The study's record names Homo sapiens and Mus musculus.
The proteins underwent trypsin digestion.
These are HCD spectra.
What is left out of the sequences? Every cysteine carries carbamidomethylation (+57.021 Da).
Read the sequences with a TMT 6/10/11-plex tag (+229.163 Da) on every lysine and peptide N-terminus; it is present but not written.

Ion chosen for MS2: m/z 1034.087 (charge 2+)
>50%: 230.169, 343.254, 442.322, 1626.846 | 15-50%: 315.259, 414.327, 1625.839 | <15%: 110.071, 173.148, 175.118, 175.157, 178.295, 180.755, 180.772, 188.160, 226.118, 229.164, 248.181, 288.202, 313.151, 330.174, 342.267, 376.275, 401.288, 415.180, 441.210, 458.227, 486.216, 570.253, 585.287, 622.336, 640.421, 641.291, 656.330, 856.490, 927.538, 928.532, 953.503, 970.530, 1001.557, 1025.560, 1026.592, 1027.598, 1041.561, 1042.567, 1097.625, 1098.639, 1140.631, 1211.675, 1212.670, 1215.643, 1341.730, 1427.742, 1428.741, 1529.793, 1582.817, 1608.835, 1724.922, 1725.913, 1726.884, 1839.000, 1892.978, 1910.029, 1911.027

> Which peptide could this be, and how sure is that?
LVPTSEAVAPQSQELLR
Posterior probability: 0.99

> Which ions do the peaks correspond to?
175.118	y1
288.202	y2
401.288	y3
970.530	y8
1041.561	y9
1140.631	y10
1211.675	y11
1427.742	y13
1625.839	y15
1724.922	y16
343.254	b1
442.322	b2
640.421	b4
856.490	b6
927.538	b7
1026.592	b8
1097.625	b9
953.503	y8-NH3
1608.835	y15-NH3
315.259	a1
414.327	a2
1025.560	prec-NH3++
226.118	int. PQ
313.151	int. PQS
415.180	int. PTSE
441.210	int. PQSQ
486.216	int. PTSEA
570.253	int. PQSQE
585.287	int. PTSEAV
230.169	intact tag
1027.598	b8 isotope
1042.567	y9 isotope
1212.670	y11 isotope
1428.741	y13 isotope